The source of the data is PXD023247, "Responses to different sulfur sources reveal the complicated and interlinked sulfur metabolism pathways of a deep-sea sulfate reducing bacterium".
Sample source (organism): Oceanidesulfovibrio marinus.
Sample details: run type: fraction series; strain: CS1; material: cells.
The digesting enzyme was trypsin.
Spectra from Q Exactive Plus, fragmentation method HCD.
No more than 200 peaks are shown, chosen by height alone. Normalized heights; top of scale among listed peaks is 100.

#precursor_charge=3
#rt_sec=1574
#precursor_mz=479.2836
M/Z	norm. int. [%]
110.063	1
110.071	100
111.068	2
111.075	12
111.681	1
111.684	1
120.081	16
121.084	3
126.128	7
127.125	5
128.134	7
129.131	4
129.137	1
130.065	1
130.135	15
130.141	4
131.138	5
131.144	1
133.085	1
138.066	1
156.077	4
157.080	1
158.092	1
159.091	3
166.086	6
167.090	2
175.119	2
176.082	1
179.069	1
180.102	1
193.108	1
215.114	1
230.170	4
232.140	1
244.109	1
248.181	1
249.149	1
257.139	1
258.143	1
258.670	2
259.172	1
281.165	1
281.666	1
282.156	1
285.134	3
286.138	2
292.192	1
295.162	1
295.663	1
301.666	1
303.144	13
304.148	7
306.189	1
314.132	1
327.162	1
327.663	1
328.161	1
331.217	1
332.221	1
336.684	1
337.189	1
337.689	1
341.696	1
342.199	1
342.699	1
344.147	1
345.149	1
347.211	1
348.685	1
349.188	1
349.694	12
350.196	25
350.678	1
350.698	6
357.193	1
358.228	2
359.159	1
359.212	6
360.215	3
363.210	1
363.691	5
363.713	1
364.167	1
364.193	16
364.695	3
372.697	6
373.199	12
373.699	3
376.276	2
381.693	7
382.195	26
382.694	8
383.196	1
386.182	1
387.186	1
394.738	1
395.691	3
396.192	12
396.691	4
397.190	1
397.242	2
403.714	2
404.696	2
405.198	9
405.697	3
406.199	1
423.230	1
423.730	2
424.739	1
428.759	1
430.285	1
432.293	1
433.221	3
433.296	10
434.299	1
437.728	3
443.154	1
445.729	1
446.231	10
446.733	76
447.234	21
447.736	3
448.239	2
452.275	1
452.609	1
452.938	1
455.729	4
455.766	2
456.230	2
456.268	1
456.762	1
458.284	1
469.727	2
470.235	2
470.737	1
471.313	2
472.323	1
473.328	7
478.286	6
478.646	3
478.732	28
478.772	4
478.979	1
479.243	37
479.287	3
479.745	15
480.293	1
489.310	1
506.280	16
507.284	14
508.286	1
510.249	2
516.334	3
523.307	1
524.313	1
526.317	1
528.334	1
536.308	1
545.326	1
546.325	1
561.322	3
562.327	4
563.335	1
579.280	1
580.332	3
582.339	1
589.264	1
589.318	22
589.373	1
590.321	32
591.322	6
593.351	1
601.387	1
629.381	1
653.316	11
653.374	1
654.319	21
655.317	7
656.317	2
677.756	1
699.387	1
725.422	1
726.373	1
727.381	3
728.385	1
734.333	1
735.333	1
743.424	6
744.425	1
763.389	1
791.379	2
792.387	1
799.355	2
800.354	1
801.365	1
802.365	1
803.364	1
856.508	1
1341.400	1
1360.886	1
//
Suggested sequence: [TMT6plex]-QLGTNLM[Oxidation]GK[TMT6plex]
Confidence: 90%
Other contenders: -
Elemental formula: C56[13C]8H112N14[15N]2O18S | Calculated monoisotopic mass: 1434.8270 Da | Mass error: +1.3 ppm | Explained intensity: 10% | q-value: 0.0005 | Organism: Oceanidesulfovibrio marinus
Peak labels: y1 (376.276); y2 (433.296); y3 (580.332); y4^2+ (347.211); b1 (358.228); b2 (471.313); b3 (528.334); b4 (629.381); b5 (743.424); b6 (856.508); y3-CH4SO (516.334); y3-NH3^2+ (282.156); a4 (601.387); whole tag (230.170); reporter (126.128); reporter (127.125); reporter (128.134); reporter (129.131); reporter (129.137); reporter (130.135); reporter (130.141); reporter (131.138); reporter (131.144); y2 iso1 (434.299); b5 iso1 (744.425)